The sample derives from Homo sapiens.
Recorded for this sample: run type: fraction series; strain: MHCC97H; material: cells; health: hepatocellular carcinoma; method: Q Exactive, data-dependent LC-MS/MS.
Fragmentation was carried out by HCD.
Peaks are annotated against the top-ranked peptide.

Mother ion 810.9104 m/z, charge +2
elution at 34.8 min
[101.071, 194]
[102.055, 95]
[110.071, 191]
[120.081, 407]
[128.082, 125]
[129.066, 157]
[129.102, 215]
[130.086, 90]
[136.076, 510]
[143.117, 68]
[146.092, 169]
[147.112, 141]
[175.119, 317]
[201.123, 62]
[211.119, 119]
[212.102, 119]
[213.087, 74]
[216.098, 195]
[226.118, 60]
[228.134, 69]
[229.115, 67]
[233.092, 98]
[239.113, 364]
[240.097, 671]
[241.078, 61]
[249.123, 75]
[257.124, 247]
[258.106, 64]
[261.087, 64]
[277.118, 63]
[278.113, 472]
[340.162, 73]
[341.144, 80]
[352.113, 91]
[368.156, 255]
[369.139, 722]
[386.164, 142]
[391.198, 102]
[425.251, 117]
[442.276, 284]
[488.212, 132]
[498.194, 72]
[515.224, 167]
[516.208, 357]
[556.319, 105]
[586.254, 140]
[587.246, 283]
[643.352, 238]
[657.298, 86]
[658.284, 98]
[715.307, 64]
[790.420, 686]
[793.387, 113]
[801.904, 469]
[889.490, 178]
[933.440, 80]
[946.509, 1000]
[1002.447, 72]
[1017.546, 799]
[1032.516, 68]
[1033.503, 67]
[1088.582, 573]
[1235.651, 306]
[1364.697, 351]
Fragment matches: 175.119 (y1 +R), 442.276 (y4 +PAV), 556.319 (y5 +N), 643.352 (y6 +S), 790.420 (y7 +F), 889.490 (y8 +V), 946.509 (y9 +G), 1017.546 (y10 +A), 1088.582 (y11 +A), 1235.651 (y12 +F), 1364.697 (y13 +E), 257.124 (b2 +QQ), 386.164 (b3 +E), 425.251 (y4-NH3), 239.113 (b2-H2O), 240.097 (b2-NH3), 368.156 (b3-H2O), 369.139 (b3-NH3), 515.224 (b4-H2O), 516.208 (b4-NH3), 587.246 (b5-NH3), 657.298 (b6-H2O), 658.284 (b6-NH3), 715.307 (b7-NH3), 101.071 (a1), 801.904 (p-H2O²⁺), 129.066 (internal-AG), 212.102 (internal-NP), 228.134 (internal-AGV), 249.123 (internal-EF-CO), 258.106 (internal-QE), 277.118 (internal-EF), 391.198 (internal-GVFS), 102.055 (imm. E), 120.081 (imm. F)
Candidate peptides:
#1 QQEFAAGVFSNPAVR - near certain
PTMs: none | Calculated mass: 1619.8056 Da | Precursor mass error: +0.4 ppm | Intensity explained: 73% | Backbone bonds with an ion: 11 of 14 | Precursor neutral mass: 1619.806 Da | Residues the ladder does not order: P12-V14